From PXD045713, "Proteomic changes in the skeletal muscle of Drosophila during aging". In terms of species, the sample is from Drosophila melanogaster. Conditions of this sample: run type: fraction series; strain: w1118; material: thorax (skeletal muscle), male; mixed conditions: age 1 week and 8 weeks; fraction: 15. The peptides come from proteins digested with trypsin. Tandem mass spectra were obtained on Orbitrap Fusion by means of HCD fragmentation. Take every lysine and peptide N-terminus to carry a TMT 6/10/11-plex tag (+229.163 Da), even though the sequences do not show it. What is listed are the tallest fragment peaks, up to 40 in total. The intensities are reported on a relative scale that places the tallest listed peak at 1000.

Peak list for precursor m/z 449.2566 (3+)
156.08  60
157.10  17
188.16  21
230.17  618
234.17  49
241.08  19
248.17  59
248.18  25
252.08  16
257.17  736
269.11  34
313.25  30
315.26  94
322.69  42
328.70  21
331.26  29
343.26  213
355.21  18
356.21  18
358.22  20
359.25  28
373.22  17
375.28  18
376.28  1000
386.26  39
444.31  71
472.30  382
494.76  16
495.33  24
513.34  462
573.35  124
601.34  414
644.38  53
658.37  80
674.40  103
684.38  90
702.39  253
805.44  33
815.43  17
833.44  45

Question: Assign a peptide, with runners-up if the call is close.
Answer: LEETMHK
Conf.: 99%

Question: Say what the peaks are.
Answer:
| m/z | ion |
|---|---|
| 376.28 | y1+ |
| 513.34 | y2+ |
| 257.17 | y2++ |
| 644.38 | y3+ |
| 322.69 | y3++ |
| 373.22 | y4++ |
| 343.26 | b1+ |
| 472.30 | b2+ |
| 601.34 | b3+ |
| 702.39 | b4+ |
| 833.44 | b5+ |
| 359.25 | y1-NH3+ |
| 495.33 | y2-H2O+ |
| 684.38 | b4-H2O+ |
| 815.43 | b5-H2O+ |
| 315.26 | a1+ |
| 444.31 | a2+ |
| 573.35 | a3+ |
| 674.40 | a4+ |
| 805.44 | a5+ |
| 269.11 | internal-MH |
| 230.17 | intact tag |

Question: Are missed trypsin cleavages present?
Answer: No missed cleavages.

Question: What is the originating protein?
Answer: Titin (sls, Q9I7U4), residues 3656 to 3662; it is shared, with other genes numbering 1.

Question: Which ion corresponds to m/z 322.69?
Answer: The peak at m/z 322.69 comes from y3++, that is, the last 3 residues (MHK), charge 2+.